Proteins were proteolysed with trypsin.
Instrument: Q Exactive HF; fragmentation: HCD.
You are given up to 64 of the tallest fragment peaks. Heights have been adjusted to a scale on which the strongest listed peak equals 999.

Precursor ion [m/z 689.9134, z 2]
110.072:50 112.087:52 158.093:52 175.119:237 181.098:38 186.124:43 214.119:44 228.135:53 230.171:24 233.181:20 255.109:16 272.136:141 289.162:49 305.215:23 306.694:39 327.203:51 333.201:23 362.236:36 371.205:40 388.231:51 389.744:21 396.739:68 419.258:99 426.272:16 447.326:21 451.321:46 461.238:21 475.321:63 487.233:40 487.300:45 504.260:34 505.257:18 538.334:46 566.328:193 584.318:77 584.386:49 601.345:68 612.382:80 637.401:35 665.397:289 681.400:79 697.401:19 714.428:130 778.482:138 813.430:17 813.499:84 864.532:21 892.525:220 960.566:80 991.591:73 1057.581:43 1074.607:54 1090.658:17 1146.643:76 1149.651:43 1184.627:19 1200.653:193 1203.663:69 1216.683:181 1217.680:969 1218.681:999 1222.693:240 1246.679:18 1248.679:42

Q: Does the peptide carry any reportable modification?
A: Yes, it carries a TMTpro tag on the N-terminus.

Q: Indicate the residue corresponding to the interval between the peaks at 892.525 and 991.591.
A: gap=99.066; residue=valine (V); residue mass=99.068

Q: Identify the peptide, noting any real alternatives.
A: [TMTpro]-NFVINVVNR
Match confidence: firm
Other candidates: n/a

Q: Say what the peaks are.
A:
| m/z | ion |
|---|---|
| 175.12 | y1 |
| 289.16 | y2 |
| 388.23 | y3 |
| 487.30 | y4 |
| 601.35 | y5 |
| 714.43 | y6 |
| 813.50 | y7 |
| 960.57 | y8 |
| 419.26 | b1 |
| 566.33 | b2 |
| 665.40 | b3 |
| 778.48 | b4 |
| 892.53 | b5 |
| 991.59 | b6 |
| 1090.66 | b7 |
| 158.09 | y1-NH3 |
| 272.14 | y2-NH3 |
| 371.21 | y3-NH3 |
| 584.32 | y5-NH3 |
| 697.40 | y6-NH3 |
| 538.33 | a2 |
| 637.40 | a3 |
| 864.53 | a5 |
| 681.40 | precursor-NH3++ |
| 327.20 | int. VIN |
| 426.27 | int. VINV |
| 112.09 | Imm-R-NH3 |
| 305.22 | whole tag |